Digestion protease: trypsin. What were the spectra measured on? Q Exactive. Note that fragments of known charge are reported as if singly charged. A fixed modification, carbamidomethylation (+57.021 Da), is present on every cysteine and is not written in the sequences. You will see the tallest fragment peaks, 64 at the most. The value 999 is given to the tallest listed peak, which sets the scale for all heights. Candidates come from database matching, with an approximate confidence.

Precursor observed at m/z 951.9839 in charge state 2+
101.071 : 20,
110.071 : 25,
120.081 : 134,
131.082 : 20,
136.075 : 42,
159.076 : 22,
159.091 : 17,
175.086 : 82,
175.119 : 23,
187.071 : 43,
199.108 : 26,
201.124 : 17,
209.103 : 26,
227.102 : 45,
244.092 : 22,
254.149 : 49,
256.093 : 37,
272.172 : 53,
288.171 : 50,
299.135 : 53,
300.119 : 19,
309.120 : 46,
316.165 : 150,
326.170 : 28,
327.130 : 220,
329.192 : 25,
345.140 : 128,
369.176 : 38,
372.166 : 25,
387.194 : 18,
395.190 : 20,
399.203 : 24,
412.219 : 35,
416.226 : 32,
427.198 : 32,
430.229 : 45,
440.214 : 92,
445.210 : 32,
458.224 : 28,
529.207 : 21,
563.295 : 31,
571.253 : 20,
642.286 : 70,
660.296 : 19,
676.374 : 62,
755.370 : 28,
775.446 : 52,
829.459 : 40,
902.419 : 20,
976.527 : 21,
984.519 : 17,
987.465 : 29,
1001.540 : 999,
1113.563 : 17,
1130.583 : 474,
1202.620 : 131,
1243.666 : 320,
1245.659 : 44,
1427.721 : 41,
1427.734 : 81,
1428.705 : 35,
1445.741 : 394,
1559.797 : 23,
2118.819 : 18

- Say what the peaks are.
  175.119 = y1, 272.172 = y2, 329.192 = y3, 416.226 = y4, 563.295 = y5, 676.374 = y6, 775.446 = y7, 1001.540 = y9, 1130.583 = y10, 1243.666 = y11, 1445.741 = y12, 187.071 = b2, 244.092 = b3, 345.140 = b4, 458.224 = b5, 660.296 = b6, 902.419 = b8, 984.519 = y9-NH3, 1113.563 = y10-NH3, 1427.734 = y12-H2O, 1428.705 = y12-NH3, 327.130 = b4-H2O, 440.214 = b5-H2O, 642.286 = b6-H2O, 755.370 = b7-H2O, 159.076 = a2, 430.229 = a5, 199.108 = int(EP-CO), 227.102 = int(EP), 288.171 = int(IW[Oxidation]-CO), 316.165 = int(IW[Oxidation]), 326.170 = int(PEV), 427.198 = int(W[Oxidation]LE-H2O), 445.210 = int(W[Oxidation]LE), 120.081 = imm. F, 159.091 = imm. W

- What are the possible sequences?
  ADGTIW[Oxidation]LEPEVLFSGPR
Confidence: very likely, 90%

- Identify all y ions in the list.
  y1, y2, y3, y4, y5, y6, y7, y9, y10, y11 and y12.

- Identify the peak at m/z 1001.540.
  The signal at m/z 1001.540 is annotated y9: the last 9 residues (PEVLFSGPR), charge 1+.